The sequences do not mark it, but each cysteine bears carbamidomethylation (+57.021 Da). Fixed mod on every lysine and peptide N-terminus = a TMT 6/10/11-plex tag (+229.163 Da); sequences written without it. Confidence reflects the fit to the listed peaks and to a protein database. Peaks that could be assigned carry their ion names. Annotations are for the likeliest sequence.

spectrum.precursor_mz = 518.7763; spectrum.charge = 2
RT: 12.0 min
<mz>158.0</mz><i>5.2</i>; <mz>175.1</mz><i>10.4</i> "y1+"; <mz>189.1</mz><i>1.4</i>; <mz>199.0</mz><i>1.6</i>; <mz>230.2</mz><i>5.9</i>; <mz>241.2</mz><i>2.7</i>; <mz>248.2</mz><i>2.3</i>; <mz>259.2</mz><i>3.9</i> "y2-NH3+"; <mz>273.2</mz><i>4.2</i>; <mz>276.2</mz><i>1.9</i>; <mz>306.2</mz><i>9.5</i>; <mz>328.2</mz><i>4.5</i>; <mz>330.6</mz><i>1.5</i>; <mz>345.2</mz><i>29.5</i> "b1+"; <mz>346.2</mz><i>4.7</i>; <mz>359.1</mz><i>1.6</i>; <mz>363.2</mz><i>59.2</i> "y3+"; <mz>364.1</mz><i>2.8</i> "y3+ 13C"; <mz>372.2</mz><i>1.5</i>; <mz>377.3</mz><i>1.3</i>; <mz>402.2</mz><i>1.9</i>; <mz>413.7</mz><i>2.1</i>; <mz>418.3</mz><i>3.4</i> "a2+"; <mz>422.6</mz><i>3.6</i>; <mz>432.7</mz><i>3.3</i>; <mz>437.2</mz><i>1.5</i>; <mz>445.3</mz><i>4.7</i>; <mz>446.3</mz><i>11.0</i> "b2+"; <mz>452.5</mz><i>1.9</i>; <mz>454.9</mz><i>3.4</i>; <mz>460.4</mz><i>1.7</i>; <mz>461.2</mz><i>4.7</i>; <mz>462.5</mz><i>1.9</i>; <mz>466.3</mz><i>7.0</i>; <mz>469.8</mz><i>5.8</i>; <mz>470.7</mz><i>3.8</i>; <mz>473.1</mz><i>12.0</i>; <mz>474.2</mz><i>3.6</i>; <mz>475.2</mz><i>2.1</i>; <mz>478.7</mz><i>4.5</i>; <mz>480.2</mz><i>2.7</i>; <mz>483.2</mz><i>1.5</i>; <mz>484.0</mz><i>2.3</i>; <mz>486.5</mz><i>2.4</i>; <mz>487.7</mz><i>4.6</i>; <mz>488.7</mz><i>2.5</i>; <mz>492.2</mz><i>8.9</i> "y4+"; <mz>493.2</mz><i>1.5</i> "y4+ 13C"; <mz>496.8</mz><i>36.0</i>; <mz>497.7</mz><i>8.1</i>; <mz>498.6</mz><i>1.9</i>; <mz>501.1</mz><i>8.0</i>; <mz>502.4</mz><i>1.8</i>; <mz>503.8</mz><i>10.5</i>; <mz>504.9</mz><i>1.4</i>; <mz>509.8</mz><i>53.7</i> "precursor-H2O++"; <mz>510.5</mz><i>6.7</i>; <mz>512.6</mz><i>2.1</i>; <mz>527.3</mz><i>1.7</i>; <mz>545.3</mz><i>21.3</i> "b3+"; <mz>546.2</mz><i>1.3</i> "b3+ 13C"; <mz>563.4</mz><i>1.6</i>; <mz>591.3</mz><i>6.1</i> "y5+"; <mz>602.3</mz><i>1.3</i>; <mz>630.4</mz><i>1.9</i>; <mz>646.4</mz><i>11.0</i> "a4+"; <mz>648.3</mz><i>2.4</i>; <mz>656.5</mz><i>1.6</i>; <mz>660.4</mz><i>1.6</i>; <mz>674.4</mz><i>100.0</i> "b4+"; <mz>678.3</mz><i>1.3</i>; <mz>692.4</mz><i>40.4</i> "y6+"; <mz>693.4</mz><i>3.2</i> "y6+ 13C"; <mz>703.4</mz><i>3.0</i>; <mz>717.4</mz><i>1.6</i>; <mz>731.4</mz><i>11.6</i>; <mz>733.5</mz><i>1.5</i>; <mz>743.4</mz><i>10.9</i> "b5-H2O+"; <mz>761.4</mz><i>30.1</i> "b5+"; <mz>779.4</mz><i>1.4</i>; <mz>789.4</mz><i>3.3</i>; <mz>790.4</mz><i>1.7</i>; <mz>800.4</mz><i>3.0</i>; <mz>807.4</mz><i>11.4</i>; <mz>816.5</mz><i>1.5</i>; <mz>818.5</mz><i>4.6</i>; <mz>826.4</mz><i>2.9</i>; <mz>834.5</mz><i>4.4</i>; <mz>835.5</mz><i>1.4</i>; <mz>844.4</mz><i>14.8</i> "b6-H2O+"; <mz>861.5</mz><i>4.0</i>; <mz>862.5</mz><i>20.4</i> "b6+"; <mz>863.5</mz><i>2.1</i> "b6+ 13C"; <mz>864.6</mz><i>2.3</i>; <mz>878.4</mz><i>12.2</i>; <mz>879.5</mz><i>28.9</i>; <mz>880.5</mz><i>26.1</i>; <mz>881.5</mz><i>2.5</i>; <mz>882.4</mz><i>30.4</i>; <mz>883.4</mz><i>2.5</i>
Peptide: DTVESTR - 99%
Modifications: only the fixed ones
Elemental formula: C39[13C]4H74N11[15N]O17
Theoretical neutral mass: 1035.5399 Da
Share of listed intensity explained: 54%
Backbone bonds with an ion: 6 of 6
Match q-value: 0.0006
Protein match: Fibronectin type-III domain-containing protein 3A (FNDC3A, Q9Y2H6)
Protein positions: 1157-1163
Neutral mass: 1035.538 Da

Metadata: Sample organism: Homo sapiens. The sample: fraction: 2. Protease: trypsin. Mass spectrometer Orbitrap Fusion Lumos, fragmentation CID. Fragments were measured at unit resolution, so match them within 0.5 m/z.